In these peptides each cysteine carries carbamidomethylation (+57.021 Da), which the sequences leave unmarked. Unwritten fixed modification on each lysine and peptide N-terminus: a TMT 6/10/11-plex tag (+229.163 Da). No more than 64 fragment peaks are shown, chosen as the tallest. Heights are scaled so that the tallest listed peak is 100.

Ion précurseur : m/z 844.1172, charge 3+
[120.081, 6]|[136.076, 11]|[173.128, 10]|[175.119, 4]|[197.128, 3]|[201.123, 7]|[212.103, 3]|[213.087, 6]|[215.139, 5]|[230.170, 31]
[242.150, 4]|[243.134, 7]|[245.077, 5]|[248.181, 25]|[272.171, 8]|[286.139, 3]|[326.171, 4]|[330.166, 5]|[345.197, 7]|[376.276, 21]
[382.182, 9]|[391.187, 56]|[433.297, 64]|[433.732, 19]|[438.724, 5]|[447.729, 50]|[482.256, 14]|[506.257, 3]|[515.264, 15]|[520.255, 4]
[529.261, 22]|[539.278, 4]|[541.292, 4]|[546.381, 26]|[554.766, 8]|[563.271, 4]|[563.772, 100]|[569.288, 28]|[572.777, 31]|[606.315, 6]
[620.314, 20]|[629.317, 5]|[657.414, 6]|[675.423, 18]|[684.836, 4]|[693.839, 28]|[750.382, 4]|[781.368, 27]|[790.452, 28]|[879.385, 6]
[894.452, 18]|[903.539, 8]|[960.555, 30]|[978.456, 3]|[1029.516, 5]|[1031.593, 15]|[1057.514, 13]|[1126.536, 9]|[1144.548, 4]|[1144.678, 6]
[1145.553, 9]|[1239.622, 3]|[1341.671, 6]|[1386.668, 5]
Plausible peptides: {"DHSPDLYSLELAGLDEIGK": "secure, 99%"}
PTMs: only the fixed ones
Precursor mass error: -2.8 ppm
Intensity explained: 86%
Bond coverage: 17 of 18
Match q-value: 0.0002
From protein: Renin receptor (ATP6AP2, O75787)
Residues: 206-224
Neutral mass: 2529.330 Da
Ions assigned: y1 at 376.276 | y2 at 433.297 | y3 at 546.381 | y4 at 675.423 | y5 at 790.452 | y6 at 903.539 | y7 at 960.555 | y8 at 1031.593 | y9 at 1144.678 | b1 at 345.197 | b2 at 482.256 | b3 at 569.288 | b5 at 781.368 | b5++ at 391.187 | b6 at 894.452 | b6++ at 447.729 | b7 at 1057.514 | b7++ at 529.261 | b8 at 1144.548 | b8++ at 572.777 | b9++ at 629.317 | b10 at 1386.668 | b10++ at 693.839 | b11++ at 750.382 | y4-H2O at 657.414 | b5-H2O++ at 382.182 | b6-H2O++ at 438.724 | b7-H2O++ at 520.255 | b8-H2O at 1126.536 | b8-H2O++ at 563.772 | b9-H2O at 1239.622 | b9-H2O++ at 620.314 | b10-H2O++ at 684.836 | a3 at 541.292 | a7 at 1029.516 | internal-SL-CO at 173.128 | internal-SL at 201.123 | internal-PD at 213.087 | internal-LE-CO at 215.139 | internal-LAG at 242.150 | internal-LE at 243.134 | internal-DE at 245.077 | internal-GLD at 286.139 | internal-PDL at 326.171 | internal-SLE at 330.166 | Y immonium at 136.076 | tag ion at 230.170

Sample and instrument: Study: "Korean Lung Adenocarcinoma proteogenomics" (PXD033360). Organism(s): Homo sapiens. Conditions of this sample: material: lung tissue; clinical group: never-smoker lung adenocarcinoma without EGFR or ALK alteration; extract: tryptic peptides, high-pH reversed-phase fraction, global proteome; fraction: 4. Enzyme: trypsin. Fragmentation: HCD; instrument: Q Exactive.